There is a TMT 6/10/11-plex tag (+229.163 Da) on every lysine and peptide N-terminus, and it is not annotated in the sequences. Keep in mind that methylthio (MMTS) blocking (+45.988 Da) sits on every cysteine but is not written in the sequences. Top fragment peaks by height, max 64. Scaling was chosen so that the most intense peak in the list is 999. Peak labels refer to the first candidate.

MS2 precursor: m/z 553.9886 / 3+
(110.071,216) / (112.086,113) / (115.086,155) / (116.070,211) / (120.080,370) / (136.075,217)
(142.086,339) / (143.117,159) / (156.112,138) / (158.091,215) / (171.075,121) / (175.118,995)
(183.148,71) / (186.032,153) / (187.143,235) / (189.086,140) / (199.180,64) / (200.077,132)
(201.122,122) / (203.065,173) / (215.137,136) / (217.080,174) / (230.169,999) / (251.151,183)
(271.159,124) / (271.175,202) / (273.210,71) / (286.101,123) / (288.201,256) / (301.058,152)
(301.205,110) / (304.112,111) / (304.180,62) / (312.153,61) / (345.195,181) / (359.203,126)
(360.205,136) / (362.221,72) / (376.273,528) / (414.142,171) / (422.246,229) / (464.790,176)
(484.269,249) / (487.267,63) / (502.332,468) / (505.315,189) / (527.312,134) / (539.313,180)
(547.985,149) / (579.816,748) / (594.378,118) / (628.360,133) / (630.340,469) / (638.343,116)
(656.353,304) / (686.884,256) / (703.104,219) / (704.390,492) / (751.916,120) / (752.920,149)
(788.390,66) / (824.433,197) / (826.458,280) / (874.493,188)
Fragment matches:
175.118 → y1+
288.201 → y2+
502.332 → y4+
704.390 → y6+
874.493 → y8+
345.195 → b1+
251.151 → b2++
422.246 → b6++
579.816 → b9++
630.340 → b10++
686.884 → b11++
158.091 → y1-NH3+
271.175 → y2-NH3+
484.269 → b2-NH3+
656.353 → b4-NH3+
826.458 → b6-NH3+
547.985 → precursor-H2O+++
187.143 → internal TL-CO
189.086 → internal DT-CO
201.122 → internal IS
203.065 → internal SD
215.137 → internal TL
217.080 → internal DT
286.101 → internal SDT-H2O
304.112 → internal SDT
112.086 → imm R-NH3
230.169 → intact tag
Top hit: DRATLGISDTLIR
Confidence: 99%
Mods: only the fixed ones | Formula: C68[13C]4H127N20[15N]O23 | Error: -4.7 ppm | Bonds covered: 9 of 12 | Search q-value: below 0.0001 | Source protein: Cystathionine gamma-lyase (Cth, P18757) | Species: Rattus norvegicus | Observed mass: 1658.944 Da

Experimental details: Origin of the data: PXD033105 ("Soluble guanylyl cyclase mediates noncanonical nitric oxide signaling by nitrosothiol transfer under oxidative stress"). The study's record names Mus musculus and Rattus norvegicus. Proteins were proteolysed with trypsin. Analysis was carried out on Q Exactive HF.